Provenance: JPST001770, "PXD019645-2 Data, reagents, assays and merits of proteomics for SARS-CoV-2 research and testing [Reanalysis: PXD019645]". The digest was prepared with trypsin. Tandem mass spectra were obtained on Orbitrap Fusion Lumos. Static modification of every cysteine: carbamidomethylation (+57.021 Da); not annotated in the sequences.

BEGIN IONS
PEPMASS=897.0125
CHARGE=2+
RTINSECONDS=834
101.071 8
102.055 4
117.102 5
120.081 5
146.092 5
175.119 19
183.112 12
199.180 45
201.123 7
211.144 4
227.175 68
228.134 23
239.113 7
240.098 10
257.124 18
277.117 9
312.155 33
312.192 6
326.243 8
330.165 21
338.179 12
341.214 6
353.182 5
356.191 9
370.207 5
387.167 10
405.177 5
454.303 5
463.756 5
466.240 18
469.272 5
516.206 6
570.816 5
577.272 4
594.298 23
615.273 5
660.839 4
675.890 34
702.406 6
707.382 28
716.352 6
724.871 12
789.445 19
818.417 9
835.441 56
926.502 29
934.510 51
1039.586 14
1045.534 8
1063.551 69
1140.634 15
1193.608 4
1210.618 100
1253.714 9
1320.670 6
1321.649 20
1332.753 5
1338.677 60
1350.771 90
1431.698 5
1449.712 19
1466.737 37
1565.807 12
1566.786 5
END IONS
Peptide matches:
1) LSEIPLTLHSVSELVR [0.99]
Modified residues: none
Molecular formula: C80H137N21O25
Precursor mass error: +0.6 ppm
Matched intensity: 29%
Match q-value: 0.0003
Measured neutral mass: 1792.010 Da
Residues the ladder does not order: L1-S2, V11-V15
Peak annotations: [(175.119, "y1"), (702.406, "y6"), (789.445, "y7"), (926.502, "y8"), (463.756, "y8++"), (1039.586, "y9"), (1140.634, "y10"), (570.816, "y10++"), (1253.714, "y11"), (1350.771, "y12"), (675.890, "y12++"), (201.123, "b2"), (330.165, "b3"), (1332.753, "y12-H2O"), (183.112, "b2-H2O"), (312.155, "b3-H2O"), (312.192, "internal PLT"), (338.179, "internal LHS"), (102.055, "imm. E")]